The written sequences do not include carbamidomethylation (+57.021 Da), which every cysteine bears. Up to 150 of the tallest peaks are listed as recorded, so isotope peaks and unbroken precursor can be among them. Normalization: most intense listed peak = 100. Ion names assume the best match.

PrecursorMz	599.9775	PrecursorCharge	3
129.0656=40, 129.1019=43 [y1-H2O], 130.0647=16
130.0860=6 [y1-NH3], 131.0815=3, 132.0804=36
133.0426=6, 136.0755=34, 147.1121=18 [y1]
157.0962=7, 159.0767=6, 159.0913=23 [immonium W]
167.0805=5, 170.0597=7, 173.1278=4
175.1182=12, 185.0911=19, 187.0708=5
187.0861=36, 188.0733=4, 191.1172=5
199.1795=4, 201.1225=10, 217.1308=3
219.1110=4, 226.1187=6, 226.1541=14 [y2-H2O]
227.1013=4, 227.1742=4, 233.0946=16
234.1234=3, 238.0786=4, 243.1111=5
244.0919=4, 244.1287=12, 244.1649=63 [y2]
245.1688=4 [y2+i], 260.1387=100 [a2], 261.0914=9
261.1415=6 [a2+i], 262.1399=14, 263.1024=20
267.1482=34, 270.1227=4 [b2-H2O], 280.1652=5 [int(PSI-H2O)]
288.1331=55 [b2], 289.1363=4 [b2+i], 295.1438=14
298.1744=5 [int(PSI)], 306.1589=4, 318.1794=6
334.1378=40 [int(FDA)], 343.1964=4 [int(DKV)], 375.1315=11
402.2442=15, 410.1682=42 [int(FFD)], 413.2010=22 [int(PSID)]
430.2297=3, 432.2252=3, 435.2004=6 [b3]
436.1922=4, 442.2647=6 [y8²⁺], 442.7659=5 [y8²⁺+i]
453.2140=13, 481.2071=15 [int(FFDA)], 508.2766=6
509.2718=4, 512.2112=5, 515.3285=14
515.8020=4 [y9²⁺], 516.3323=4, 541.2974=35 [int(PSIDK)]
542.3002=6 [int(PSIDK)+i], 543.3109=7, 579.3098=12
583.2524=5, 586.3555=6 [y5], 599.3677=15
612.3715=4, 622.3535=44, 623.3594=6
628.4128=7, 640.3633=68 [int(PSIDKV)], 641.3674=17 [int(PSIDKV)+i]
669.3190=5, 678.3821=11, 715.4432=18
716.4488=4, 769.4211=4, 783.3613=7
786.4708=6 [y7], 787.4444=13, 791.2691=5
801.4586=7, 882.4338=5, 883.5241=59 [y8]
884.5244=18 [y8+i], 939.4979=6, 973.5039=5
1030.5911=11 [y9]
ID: TWFFDAFPSIDKVPK
Confidence: 0.99
Modified residues: none; Precursor mass error: -1.7 ppm; Explained intensity: 51%; Bonds covered: 8 of 14; Protein: palmitoyl-protein hydrolase (AaeL_AAEL000805, A0A1S4EWX5); Taxon: Aedes aegypti; Neutral mass: 1796.911 Da; Order not shown by the fragments: T1-W2, F4-A6, S9-I10, D11-V13

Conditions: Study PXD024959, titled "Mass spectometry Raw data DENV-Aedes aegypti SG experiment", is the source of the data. Species in the dataset: Aedes aegypti and Dengue virus. The digest was prepared with trypsin.